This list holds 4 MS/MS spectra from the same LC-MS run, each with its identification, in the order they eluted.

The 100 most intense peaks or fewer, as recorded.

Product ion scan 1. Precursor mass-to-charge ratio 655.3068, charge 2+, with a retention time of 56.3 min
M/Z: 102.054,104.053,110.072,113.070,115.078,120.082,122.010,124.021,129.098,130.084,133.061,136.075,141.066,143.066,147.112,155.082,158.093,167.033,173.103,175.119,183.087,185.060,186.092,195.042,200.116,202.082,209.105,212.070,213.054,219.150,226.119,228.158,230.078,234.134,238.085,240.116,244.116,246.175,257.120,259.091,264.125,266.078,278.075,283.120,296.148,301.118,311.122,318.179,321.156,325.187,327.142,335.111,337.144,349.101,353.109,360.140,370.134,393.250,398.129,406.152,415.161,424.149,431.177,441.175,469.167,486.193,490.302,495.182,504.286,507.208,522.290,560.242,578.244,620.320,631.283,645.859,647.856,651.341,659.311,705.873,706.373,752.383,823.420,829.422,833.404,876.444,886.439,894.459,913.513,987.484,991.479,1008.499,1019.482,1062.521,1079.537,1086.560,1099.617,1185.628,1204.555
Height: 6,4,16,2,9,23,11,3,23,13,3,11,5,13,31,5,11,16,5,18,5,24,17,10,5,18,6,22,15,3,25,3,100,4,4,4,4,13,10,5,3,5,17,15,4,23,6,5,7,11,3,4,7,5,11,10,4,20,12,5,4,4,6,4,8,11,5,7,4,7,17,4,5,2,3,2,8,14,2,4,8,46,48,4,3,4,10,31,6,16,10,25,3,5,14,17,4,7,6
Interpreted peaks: y1 (147.11) | y3 (393.25) | y4 (522.29) | y5 (651.34) | y6 (752.38) | y7 (823.42) | y8 (894.46) | y9 (1008.50) | y10 (1079.54) | b2 (230.08) | b3 (301.12) | b4 (415.16) | b5 (486.19) | y4-H2O (504.29) | y8-H2O (876.44) | y9-NH3 (991.48) | y10-NH3 (1062.52) | b2-H2O (212.07) | b2-NH3 (213.05) | b4-NH3 (398.13) | b5-NH3 (469.17) | a2 (202.08) | internal EE (259.09) | internal TEE (360.14) | internal ATEE (431.18) | internal TEEF (507.21) | imm(E) (102.05) | imm(F) (120.08)
Proposed peptides:
1. DNANAATEEFVK via the M+1 peak, 99%
Formula: C55H85N15O22
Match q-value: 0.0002
Source protein: Fructose-bisphosphate aldolase C (ALDOC, P53449)
Position in protein: 92-103
Observed mass: 1308.599 Da (M+1 peak)

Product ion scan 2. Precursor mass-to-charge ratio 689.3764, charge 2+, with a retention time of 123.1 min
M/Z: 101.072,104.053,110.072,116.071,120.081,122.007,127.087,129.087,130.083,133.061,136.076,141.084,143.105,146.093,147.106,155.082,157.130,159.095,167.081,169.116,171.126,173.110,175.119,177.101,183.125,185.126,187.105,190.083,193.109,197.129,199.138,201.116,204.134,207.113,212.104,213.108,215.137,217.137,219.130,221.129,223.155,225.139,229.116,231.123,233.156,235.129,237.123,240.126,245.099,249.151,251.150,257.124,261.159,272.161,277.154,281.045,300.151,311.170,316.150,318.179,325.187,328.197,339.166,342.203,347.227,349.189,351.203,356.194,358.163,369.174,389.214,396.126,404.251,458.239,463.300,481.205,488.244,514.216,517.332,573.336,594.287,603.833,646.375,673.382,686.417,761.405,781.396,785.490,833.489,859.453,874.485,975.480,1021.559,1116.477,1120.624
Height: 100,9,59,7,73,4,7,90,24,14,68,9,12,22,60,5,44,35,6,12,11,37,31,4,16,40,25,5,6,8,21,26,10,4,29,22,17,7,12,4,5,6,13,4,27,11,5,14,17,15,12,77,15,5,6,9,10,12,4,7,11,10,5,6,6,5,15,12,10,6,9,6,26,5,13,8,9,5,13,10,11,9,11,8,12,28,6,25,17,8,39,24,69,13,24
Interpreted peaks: y3 (347.23) | y4 (404.25) | y5 (517.33) | y6 (646.38) | y7 (761.41) | y8 (874.49) | y9 (1021.56) | y10 (1120.62) | b3 (257.12) | b4 (356.19) | b4-NH3 (339.17) | a2 (101.07) | a4 (328.20) | internal LDE (358.16) | imm(F) (120.08)
Proposed peptides:
1. AGQVFLDELGSLK via the M+1 peak, 99%
Formula: C62H101N15O20
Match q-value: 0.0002
Source protein: 2',3'-cyclic-nucleotide 3'-phosphodiesterase (CNP, A0A8V0ZSX0)
Position in protein: 313-325
Observed mass: 1376.738 Da (M+1 peak)

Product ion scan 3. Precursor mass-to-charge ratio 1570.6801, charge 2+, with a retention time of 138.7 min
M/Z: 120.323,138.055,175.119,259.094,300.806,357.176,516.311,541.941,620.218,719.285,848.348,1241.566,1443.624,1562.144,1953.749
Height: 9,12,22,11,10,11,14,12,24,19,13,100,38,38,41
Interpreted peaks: y1 (175.12) | y4 (516.31) | y10 (1241.57) | y12 (1443.62) | b5 (620.22) | b6 (719.29) | b7 (848.35) | precursor-NH3++ (1562.14) | internal EE (259.09) | internal VEQ (357.18)
Proposed peptides:
1. MTEEEVEQLVAGHEDSN[Deamidated]GC[Methylthio]INYEELVR, 90%
Formula: C129H202N34O51S3
Error: +1.2 ppm
Source protein: Myosin light polypeptide 6 (MYL6, P02607)
Position in protein: 120-146
Observed mass: 3139.346 Da

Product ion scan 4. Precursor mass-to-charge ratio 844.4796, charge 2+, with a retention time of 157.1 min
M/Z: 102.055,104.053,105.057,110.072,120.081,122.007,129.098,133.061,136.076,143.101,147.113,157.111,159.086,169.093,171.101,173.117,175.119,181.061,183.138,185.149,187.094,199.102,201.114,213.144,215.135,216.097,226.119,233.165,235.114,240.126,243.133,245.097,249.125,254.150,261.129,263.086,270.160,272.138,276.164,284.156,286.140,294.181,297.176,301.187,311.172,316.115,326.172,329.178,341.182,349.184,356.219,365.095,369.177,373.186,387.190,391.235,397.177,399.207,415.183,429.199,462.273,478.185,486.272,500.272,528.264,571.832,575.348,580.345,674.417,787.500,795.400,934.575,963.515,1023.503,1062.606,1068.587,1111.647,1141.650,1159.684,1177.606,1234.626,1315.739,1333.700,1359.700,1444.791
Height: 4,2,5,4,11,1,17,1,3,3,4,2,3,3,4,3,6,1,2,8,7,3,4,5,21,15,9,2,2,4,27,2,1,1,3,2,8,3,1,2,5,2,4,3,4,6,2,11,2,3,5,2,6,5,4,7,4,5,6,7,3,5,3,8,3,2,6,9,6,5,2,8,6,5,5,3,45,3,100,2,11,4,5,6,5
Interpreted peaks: y1 (175.12) | y3 (349.18) | y4 (462.27) | y5 (575.35) | y6 (674.42) | y7 (787.50) | y8 (934.58) | y10 (1159.68) | y10++ (580.35) | y13 (1444.79) | b2 (243.13) | b4 (429.20) | b5 (528.26) | y10-H2O (1141.65) | y10-NH3++ (571.83) | a2 (215.14) | a5 (500.27) | internal GVP (254.15) | internal EGV (286.14) | internal EEG (316.12) | internal PQF (373.19) | internal EEGV (415.18) | internal PQFL (486.27) | imm(E) (102.06) | imm(F) (120.08)
Proposed peptides:
1. IEEGVPQFLVILSSR via the M+1 peak, 99%
Formula: C77H127N19O23
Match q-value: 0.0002
Source protein: Collagen alpha-3(VI) chain (COL6A3, P15989)
Position in protein: 1338-1352
Observed mass: 1686.945 Da (M+1 peak)

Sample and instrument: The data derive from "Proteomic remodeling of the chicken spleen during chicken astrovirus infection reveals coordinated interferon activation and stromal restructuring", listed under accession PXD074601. The sample was sourced from Gallus gallus. Sample details: strain: specific-pathogen-free White Leghorn; material: spleen; time: 4 days post-infection. Enzyme used for proteolysis: trypsin. Acquisition was done on Q Exactive.